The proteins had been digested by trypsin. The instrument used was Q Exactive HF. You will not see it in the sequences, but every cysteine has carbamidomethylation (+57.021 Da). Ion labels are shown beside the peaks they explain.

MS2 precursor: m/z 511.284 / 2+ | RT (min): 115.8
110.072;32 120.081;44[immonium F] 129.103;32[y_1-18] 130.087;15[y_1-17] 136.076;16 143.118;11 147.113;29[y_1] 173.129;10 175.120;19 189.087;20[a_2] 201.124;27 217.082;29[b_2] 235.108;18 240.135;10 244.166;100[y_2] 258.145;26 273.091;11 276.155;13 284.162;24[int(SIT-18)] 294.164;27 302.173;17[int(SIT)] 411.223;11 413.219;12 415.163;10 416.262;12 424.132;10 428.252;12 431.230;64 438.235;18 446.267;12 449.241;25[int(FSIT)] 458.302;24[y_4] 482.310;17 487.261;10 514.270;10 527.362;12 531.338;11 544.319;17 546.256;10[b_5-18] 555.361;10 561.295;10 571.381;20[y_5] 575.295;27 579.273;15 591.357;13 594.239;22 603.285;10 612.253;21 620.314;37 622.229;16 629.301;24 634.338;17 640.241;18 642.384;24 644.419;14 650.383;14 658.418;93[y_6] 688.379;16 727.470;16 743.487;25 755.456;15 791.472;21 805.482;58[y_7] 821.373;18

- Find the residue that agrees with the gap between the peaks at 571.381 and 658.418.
  The difference is 87.037, which corresponds to serine (S), residue mass 87.032.

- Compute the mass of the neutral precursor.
  (m/z − 1.00728) × 2 = 1020.553 Da.

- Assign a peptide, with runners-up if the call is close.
  TDFSITIPK, probability 99%

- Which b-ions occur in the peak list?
  b2.

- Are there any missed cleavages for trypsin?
  None were missed.

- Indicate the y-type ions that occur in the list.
  y1, y2, y4, y5, y6 and y7.

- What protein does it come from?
  Toxoplasma gondii family A protein (BN1205_080350, V4YZU4, Toxoplasma gondii), residues 33 to 41; it is shared, with other genes numbering 10.